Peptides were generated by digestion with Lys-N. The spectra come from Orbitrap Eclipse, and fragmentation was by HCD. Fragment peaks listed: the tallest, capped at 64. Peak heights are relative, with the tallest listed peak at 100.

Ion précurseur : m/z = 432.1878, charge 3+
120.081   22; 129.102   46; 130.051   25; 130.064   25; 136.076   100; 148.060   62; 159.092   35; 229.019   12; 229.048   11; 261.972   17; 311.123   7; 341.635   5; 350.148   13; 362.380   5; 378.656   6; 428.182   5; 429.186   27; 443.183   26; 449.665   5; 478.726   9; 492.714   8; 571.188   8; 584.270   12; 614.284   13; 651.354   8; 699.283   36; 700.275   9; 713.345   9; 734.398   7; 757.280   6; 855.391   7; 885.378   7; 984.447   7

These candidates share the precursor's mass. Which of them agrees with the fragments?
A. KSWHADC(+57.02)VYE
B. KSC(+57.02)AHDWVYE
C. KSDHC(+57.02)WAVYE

It is B, KSC(+57.02)AHDWVYE.

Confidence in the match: 0.99
Peak annotations: y1 = 148.060; y2 = 311.123; b5 = 584.270; b6 = 699.283; b6²⁺ = 350.148; b7 = 885.378; b7²⁺ = 443.183; b8 = 984.447; b8²⁺ = 492.714; y1-H2O = 130.051; b4-H2O = 429.186; b6-NH3²⁺ = 341.635; imm Y = 136.076; imm W = 159.092